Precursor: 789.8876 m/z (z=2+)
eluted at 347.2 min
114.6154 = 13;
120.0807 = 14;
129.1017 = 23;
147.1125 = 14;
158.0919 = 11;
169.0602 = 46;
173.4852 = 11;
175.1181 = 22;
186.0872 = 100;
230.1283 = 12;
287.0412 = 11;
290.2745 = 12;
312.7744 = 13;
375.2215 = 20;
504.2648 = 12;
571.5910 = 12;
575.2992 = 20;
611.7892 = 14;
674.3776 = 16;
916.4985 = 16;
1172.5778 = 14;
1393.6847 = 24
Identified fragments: {"147.1125": "y(1) +K", "375.2215": "y(3) +VE", "504.2648": "y(4) +E", "575.2992": "y(5) +A", "674.3776": "y(6) +V", "916.4985": "y(8) +EL", "1393.6847": "y(12)", "186.0872": "b(2) +GQ", "129.1017": "y(1)-H2O", "169.0602": "b(2)-NH3", "158.0919": "a(2)", "120.0807": "imm(F)"}
Best match: GQFDTNELVAEVEK, very strong
Modified residues: none
Cleavages seen: 7 of 13
Source protein: Clathrin heavy chain (TRIADDRAFT_51044, B3SAN9)
Stretches of unproven order: G1-Q2, F3-N6, E7-L8, V12-E13

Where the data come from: Organism: Trichoplax sp. H2. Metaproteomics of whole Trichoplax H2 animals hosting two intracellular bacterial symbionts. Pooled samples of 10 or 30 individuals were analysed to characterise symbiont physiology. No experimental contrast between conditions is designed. Sample conditions: material: whole animals. Digestion of the proteins employed trypsin. Precursors were fragmented using HCD; instrument: Q Exactive.